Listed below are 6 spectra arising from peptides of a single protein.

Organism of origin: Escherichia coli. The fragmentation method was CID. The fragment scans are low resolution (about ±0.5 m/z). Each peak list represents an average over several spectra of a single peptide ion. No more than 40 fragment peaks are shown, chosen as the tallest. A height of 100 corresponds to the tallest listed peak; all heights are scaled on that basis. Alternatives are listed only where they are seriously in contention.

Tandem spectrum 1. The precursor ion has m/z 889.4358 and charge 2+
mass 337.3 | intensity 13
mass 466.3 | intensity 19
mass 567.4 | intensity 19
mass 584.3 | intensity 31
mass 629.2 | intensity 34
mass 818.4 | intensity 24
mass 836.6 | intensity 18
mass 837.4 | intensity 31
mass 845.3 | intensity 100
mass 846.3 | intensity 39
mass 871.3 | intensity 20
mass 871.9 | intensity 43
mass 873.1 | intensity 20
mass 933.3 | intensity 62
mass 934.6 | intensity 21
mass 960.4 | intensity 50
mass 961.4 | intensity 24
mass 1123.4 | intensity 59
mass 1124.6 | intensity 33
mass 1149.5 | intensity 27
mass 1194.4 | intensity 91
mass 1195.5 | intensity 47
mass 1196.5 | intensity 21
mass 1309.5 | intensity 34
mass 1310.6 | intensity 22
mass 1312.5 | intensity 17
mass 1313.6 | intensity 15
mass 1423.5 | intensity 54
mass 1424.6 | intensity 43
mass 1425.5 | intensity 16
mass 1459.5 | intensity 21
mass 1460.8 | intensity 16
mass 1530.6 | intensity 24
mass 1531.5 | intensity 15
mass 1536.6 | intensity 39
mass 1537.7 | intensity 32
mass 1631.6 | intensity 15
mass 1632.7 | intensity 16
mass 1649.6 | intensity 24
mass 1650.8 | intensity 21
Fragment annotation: 466.3 is y4 | 629.2 is y5 | 845.3 is y7 | 960.4 is y8 | 1123.4 is y9 | 1194.4 is y10 | 1309.5 is y11 | 1423.5 is y12 | 1536.6 is y13 | 1649.6 is y14 | 584.3 is b5 | 818.4 is b7 | 933.3 is b8 | 1149.5 is b10 | 1312.5 is b11 | 1459.5 is b12 | 1530.6 is b13 | 1631.6 is b14 | 337.3 is b3-H2O | 846.3 is y7+i | 961.4 is y8+i | 1124.6 is y9+i | 1195.5 is y10+i | 1310.6 is y11+i | 1313.6 is b11+i | 1424.6 is y12+i | 1531.5 is b13+i | 1537.7 is y13+i | 1632.7 is b14+i
Hits: {"KLINDAYDSEYFATK": "99%"}

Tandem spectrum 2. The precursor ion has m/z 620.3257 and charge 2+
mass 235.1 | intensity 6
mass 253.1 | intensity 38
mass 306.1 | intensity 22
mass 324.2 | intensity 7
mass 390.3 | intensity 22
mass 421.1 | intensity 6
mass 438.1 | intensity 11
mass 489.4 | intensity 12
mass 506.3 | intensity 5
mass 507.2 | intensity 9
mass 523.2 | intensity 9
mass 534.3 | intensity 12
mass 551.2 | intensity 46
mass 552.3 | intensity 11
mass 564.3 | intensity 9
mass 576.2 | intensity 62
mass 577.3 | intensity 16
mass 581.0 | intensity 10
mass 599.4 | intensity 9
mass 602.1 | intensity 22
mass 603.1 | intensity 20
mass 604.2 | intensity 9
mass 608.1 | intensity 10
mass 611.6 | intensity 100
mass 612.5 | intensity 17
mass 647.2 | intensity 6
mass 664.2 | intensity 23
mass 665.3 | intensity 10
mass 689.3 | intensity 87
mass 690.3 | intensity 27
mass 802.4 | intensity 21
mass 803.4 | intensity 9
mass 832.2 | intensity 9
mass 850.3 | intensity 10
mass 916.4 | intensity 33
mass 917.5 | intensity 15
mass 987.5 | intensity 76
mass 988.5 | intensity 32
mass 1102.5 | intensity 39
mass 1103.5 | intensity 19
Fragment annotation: 390.3 is y3 | 489.4 is y4 | 576.2 is y5 | 689.3 is y6 | 802.4 is y7 | 916.4 is y8 | 987.5 is y9 | 1102.5 is y10 | 253.1 is b2 | 324.2 is b3 | 438.1 is b4 | 551.2 is b5 | 664.2 is b6 | 850.3 is b8 | 235.1 is b2-H2O | 306.1 is b3-H2O | 421.1 is b4-NH3 | 647.2 is b6-NH3 | 523.2 is a5 | 611.6 is prec-H2O^2 | 552.3 is b5+i | 577.3 is y5+i | 665.3 is b6+i | 690.3 is y6+i | 803.4 is y7+i | 917.5 is y8+i | 988.5 is y9+i | 1103.5 is y10+i
Hits: {"HDANIISVSQR": "99%"}

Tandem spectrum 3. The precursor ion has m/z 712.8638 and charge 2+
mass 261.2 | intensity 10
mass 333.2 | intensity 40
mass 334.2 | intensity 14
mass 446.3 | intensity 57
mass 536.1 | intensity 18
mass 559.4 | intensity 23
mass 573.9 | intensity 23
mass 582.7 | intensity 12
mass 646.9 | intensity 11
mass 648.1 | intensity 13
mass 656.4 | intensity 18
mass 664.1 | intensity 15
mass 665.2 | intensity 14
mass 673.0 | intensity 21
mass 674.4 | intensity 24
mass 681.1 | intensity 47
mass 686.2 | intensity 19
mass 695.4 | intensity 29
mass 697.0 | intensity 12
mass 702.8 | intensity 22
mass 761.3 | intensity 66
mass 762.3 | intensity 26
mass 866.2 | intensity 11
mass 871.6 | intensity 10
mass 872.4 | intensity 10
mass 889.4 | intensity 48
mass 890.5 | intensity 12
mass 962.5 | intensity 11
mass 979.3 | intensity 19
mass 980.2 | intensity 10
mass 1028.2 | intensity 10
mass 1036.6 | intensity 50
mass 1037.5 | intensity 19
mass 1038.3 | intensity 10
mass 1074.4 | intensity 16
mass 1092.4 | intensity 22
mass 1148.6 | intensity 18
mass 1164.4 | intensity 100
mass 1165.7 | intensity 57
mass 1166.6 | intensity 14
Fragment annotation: 333.2 is y3 | 446.3 is y4 | 559.4 is y5 | 674.4 is y6 | 761.3 is y7 | 889.4 is y8 | 1036.6 is y9 | 1164.4 is y10 | 582.7 is y10^2 | 261.2 is b2 | 536.1 is b4 | 664.1 is b5 | 866.2 is b7 | 979.3 is b8 | 1092.4 is b9 | 872.4 is y8-NH3 | 1074.4 is b9-H2O | 656.4 is y11^2 or y6-H2O | 762.3 is y7+i | 890.5 is y8+i | 980.2 is b8+i | 1037.5 is y9+i
Hits: {"LM[+15.9949]QFQSDILGTR": "99%"}

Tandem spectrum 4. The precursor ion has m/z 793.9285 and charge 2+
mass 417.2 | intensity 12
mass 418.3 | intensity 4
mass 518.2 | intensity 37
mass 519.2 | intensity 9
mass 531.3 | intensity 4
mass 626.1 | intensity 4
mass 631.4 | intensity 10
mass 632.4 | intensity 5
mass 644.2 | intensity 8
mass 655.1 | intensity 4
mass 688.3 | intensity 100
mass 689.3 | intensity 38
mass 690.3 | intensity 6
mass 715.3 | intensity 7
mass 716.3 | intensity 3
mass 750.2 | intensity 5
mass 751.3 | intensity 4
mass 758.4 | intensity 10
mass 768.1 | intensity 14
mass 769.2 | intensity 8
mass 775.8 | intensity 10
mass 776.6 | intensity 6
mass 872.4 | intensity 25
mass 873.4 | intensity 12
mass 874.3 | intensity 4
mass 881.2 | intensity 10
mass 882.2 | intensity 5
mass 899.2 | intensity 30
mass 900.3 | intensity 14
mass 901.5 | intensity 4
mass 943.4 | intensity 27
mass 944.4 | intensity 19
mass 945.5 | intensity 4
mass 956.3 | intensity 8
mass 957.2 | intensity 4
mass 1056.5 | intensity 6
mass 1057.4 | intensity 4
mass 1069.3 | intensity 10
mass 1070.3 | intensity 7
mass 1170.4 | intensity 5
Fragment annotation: 417.2 is y3 | 518.2 is y4 | 631.4 is y5 | 688.3 is y6 | 872.4 is y8 | 943.4 is y9 | 1056.5 is y10 | 644.2 is b6 | 715.3 is b7 | 899.2 is b9 | 956.3 is b10 | 1170.4 is b12 | 626.1 is b6-H2O | 418.3 is y3+i | 519.2 is y4+i | 632.4 is y5+i | 689.3 is y6+i | 716.3 is b7+i | 873.4 is y8+i | 900.3 is b9+i | 944.4 is y9+i | 957.2 is b10+i | 1057.4 is y10+i
Hits: {"ISSDQIAAIGITNQR": "99%"}

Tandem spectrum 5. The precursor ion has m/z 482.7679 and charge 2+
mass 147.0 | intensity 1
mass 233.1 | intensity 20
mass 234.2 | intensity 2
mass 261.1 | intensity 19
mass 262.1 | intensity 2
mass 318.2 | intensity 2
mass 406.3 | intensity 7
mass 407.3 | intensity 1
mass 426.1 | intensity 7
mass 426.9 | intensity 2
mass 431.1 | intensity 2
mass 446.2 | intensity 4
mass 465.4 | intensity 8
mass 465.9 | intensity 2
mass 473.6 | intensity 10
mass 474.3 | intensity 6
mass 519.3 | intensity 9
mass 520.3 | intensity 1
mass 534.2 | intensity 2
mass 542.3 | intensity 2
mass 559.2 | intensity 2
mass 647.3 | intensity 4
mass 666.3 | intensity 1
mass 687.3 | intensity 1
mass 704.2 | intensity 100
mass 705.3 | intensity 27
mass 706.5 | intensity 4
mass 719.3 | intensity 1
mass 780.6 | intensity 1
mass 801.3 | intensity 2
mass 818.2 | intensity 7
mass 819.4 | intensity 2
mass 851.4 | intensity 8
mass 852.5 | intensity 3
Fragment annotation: 406.3 is y3 | 519.3 is y4 | 647.3 is y5 | 704.2 is y6 | 851.4 is y7 | 426.1 is y7^2 | 261.1 is b2 | 446.2 is b4 | 559.2 is b5 | 719.3 is b6 | 818.2 is b7 | 233.1 is a2 | 473.6 is prec-H2O^2 | 407.3 is y3+i | 520.3 is y4+i | 705.3 is y6+i | 852.5 is y7+i
Hits: {"LFGQLC[+57.0215]VK": "99%"}

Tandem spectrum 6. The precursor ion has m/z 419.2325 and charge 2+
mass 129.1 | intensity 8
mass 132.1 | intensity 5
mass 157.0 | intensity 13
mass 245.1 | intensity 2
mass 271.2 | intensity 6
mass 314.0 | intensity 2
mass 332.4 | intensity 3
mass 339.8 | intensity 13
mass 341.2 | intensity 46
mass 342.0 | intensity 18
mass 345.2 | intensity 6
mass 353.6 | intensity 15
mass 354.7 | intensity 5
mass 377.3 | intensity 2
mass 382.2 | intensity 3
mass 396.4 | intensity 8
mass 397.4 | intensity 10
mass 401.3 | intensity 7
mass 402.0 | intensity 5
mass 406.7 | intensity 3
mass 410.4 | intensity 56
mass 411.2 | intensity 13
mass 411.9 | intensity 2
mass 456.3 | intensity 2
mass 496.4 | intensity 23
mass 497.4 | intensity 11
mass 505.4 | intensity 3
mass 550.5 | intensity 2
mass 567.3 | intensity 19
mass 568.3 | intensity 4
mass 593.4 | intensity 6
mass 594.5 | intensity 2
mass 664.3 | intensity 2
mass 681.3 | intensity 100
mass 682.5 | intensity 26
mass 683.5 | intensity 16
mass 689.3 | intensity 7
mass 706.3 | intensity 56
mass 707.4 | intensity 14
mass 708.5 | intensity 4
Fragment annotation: 132.1 is y1 | 245.1 is y2 | 382.2 is y3 | 496.4 is y4 | 567.3 is y5 | 681.3 is y6 | 341.2 is y6^2 | 157.0 is b2 | 271.2 is b3 | 456.3 is b5 | 593.4 is b6 | 706.3 is b7 | 353.6 is b7^2 | 664.3 is y6-NH3 | 689.3 is b7-NH3 | 129.1 is a2 | 410.4 is prec-H2O^2 | 568.3 is y5+i | 594.5 is b6+i | 707.4 is b7+i
Hits: {"GVNANHII": "99%"}

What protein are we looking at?
Glycerol kinase (glpK, P0A6F3).

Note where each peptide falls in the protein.
HDANIISVSQR (24-34), ISSDQIAAIGITNQR (70-84), LFGQLCVK (251-258), KLINDAYDSEYFATK (322-336), GVNANHII (371-378), LMQFQSDILGTR (419-430).

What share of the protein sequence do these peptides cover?
Together they cover 69 out of 502 residues (14%).